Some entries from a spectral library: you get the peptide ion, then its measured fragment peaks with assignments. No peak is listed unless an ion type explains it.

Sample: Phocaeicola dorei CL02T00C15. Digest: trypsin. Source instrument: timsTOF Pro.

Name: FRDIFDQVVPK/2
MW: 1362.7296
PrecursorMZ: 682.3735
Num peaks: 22
226.156 7 y2-H2O
244.165 100 y2
263.104 9 internal FD
287.148 7 b2-NH3
343.234 20 y3
419.206 12 b3
442.309 7 y4
461.725 38 b7++
511.261 36 b8++
532.284 9 b4
570.363 25 y5
673.868 15 parent-NH3++
679.355 38 b5
794.381 85 b6
922.439 47 b7
923.442 53 b7 iso1
945.548 7 y8
993.518 10 a8
1021.507 58 b8
1092.587 17 a9
1120.577 86 b9
1121.578 92 b9 iso1
Certainty: almost certain, 99%

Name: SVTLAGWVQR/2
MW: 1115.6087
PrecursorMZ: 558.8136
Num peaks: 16
201.124 4 internal VT
242.151 7 internal LAG
270.145 5 b3-H2O
288.157 16 b3
373.243 5 a4
383.229 13 b4-H2O
401.240 4 b4
402.245 7 y3
465.762 6 y8++
472.276 5 b5
549.811 8 parent-H2O++
588.326 20 y4
645.348 89 y5
716.384 100 y6
829.469 30 y7
930.512 38 y8
Certainty: almost certain, 99%

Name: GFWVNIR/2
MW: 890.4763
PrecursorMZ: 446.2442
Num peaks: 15
258.161 4 internal WV-CO
271.179 2 y2-NH3
286.152 1 internal WV
288.202 6 y2
335.689 17 y5-NH3++
344.202 2 y5++
385.218 4 y3-NH3
391.176 2 b3
400.197 5 internal WVN
402.245 31 y3
483.303 2 y4-H2O
501.314 100 y4
586.277 1 b5-H2O
670.370 4 y5-NH3
687.393 100 y5
Certainty: almost certain, 99%